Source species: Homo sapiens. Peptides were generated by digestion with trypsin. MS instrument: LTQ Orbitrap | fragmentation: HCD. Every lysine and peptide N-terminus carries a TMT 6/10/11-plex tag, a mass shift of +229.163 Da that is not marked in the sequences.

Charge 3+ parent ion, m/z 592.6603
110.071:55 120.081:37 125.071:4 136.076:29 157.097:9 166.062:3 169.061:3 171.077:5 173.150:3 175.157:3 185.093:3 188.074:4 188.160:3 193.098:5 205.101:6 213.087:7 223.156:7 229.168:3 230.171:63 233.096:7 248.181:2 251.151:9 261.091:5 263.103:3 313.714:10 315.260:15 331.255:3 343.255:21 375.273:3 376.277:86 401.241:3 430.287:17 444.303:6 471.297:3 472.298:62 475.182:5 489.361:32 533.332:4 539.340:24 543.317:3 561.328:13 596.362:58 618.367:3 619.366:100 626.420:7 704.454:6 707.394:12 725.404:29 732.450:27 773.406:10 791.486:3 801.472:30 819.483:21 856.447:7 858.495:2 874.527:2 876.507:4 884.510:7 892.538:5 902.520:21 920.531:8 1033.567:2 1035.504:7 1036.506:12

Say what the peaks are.
376.277 [y1 +K], 539.340 [y2 +Y], 596.362 [y3 +G], 725.404 [y4 +E], 856.447 [y5 +M], 343.255 [b1 +I], 472.298 [b2 +E], 619.366 [b3 +F], 732.450 [b4 +I], 819.483 [b5 +S], 920.531 [b6 +T], 707.394 [y4-H2O], 801.472 [b5-H2O], 902.520 [b6-H2O], 1033.567 [b7-H2O], 315.260 [a1], 444.303 [a2], 704.454 [a4], 791.486 [a5], 892.538 [a6], 205.101 [TM-CO internal], 233.096 [TM internal], 261.091 [ME internal], 120.081 [imm(F)], 136.076 [imm(Y)], 230.171 [whole tag]

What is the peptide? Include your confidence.
IEFISTMEGYK
Chance of being right: 0.99
Another precursor seems to contribute: ISMPDFDLHLK (3+), giving 430.287 [b2], 489.361 [y2], 561.328 [b3], 626.420 [y3], 773.406 [b5], 1035.504 [b7]